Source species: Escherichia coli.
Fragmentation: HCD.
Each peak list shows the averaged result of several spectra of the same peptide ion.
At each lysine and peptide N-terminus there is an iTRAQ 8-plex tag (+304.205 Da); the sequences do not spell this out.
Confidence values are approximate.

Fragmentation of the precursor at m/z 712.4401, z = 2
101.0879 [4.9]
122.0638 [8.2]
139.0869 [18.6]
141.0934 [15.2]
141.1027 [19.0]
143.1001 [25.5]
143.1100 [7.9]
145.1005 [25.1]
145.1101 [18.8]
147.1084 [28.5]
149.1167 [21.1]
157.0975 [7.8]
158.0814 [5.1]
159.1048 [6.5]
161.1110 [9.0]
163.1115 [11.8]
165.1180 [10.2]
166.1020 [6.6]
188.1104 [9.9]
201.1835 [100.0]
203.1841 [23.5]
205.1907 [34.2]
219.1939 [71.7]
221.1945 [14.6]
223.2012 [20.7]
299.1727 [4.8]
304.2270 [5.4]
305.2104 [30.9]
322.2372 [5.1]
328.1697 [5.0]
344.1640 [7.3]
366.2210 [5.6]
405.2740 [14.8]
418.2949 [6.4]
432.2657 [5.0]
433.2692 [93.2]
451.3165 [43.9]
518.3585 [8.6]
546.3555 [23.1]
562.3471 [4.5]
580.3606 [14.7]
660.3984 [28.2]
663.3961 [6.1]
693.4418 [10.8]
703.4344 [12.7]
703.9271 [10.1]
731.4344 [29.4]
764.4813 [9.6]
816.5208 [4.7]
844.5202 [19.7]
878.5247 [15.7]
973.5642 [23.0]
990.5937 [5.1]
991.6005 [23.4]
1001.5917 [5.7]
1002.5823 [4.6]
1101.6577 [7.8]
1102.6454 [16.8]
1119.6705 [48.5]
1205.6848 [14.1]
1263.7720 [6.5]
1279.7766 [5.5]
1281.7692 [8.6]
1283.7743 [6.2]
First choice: QLNALEK - very strong, 99%
Modifications: only the fixed ones
Molecular formula: C49[13C]14H110N16[15N]2O18
Explained intensity: 38%
Bonds covered: 6 of 6
Protein match: Thiol:disulfide interchange protein DsbC (dsbC, P0AEG6)
Position in protein: 90-96
Organism: Escherichia coli
Peak identities: y1 (451.3165) | y2 (580.3606) | y3 (693.4418) | y4 (764.4813) | y5 (878.5247) | y6 (991.6005) | b1 (433.2692) | b2 (546.3555) | b3 (660.3984) | b4 (731.4344) | b5 (844.5202) | b6 (973.5642) | y2-H2O (562.3471) | a1 (405.2740) | a2 (518.3585) | a5 (816.5208) | p-H2O^2 (703.4344) | p-NH3^2 (703.9271) | LNA internal (299.1727) | whole tag (305.2104)